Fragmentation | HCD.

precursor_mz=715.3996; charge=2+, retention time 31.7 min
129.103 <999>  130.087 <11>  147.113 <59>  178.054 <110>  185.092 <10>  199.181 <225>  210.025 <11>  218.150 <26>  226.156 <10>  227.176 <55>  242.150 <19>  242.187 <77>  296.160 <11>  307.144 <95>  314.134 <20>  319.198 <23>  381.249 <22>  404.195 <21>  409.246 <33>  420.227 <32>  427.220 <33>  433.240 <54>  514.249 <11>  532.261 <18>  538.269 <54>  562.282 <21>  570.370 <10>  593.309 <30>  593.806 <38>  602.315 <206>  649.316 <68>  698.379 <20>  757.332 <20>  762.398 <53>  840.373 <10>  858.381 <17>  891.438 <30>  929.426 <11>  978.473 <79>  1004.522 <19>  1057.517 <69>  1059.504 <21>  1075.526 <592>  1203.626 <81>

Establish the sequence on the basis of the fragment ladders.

The precursor's neutral mass is 1428.785 Da, given m/z 715.3996 and charge 2+.

In the y series, reading runs from the C-terminus and begins at water plus a proton (19.018):
y1 147.113: +128.095 = K
y2 218.150: +71.037 = A
y3 319.198: +101.048 = T
y4 433.240: +114.042 = N
y5 562.282: +129.042 = E
y6 649.316: +87.034 = S
y7 762.398: +113.082 = L/I
y8 891.438: +129.040 = E
y9 978.473: +87.035 = S
y10 1075.526: +97.053 = P
y11 1203.626: +128.100 = K
Step from the last y ion to MH+: 226.17 = a mass that would fit L/I + L/I

Result: <226.17>KPSELSENTAK, incomplete where a mass is shown. L = Leu or Ile.

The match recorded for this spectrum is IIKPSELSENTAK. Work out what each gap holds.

226.17: II, 226.168 by calculation
Total: 1428.782 Da calculated, 1428.785 Da from the precursor.

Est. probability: 0.99
Interpreted peaks:
mz,ion
147.113,y1+
218.150,y2+
319.198,y3+
433.240,y4+
562.282,y5+
649.316,y6+
762.398,y7+
891.438,y8+
978.473,y9+
1075.526,y10+
538.269,y10++
1203.626,y11+
602.315,y11++
227.176,b2+
129.103,y1-H2O+
130.087,y1-NH3+
1057.517,y10-H2O+
593.309,y11-H2O++
593.806,y11-NH3++
199.181,a2+
185.092,internal PS
226.156,internal KP
242.187,internal IK
314.134,internal PSE
427.220,internal PSEL
514.249,internal PSELS